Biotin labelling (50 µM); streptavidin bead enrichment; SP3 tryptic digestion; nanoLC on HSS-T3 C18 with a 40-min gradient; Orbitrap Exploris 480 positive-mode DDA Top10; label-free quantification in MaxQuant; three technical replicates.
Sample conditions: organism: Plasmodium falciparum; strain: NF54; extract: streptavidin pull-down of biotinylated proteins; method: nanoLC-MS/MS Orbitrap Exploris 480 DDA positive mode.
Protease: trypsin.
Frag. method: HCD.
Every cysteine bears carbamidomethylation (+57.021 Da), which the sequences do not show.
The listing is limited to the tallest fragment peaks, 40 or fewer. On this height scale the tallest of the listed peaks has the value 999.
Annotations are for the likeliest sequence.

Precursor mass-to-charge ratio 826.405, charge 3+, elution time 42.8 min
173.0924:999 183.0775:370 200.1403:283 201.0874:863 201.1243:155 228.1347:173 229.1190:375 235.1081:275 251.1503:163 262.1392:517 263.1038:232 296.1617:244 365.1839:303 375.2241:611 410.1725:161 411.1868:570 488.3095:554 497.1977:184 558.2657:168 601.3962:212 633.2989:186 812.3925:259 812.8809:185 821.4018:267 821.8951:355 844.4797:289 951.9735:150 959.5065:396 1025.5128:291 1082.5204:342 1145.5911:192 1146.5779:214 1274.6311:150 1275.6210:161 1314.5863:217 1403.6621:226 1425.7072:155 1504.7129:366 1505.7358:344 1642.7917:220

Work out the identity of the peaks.
262.1392: y2 | 375.2241: y3 | 488.3095: y4 | 601.3962: y5 | 844.4797: y7 | 959.5065: y8 | 1145.5911: y9 | 1274.6311: y10 | 1403.6621: y11 | 1504.7129: y12 | 821.4018: y13++ | 1082.5204: y17++ | 201.0874: b2 | 812.3925: y13-H2O++ | 812.8809: y13-NH3++ | 183.0775: b2-H2O | 296.1617: b3-H2O | 411.1868: b4-H2O | 1314.5863: b11-H2O | 173.0924: a2 | 201.1243: int. LD-CO | 229.1190: int. LD | 235.1081: int. DF-CO | 251.1503: int. IH | 263.1038: int. DF | 410.1725: int. DFF | 497.1977: int. HTEE

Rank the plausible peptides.
EALDFFIHTEEWDDQILLDK
ID confidence: firm

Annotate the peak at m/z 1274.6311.
Assignment for m/z 1274.6311: y10, i.e. the last 10 residues (EWDDQILLDK), charge 1+.

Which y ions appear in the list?
y2, y3, y4, y5, y7, y8, y9, y10, y11, y12, y13 and y17.

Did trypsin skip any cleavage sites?
There are none.

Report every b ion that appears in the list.
b2.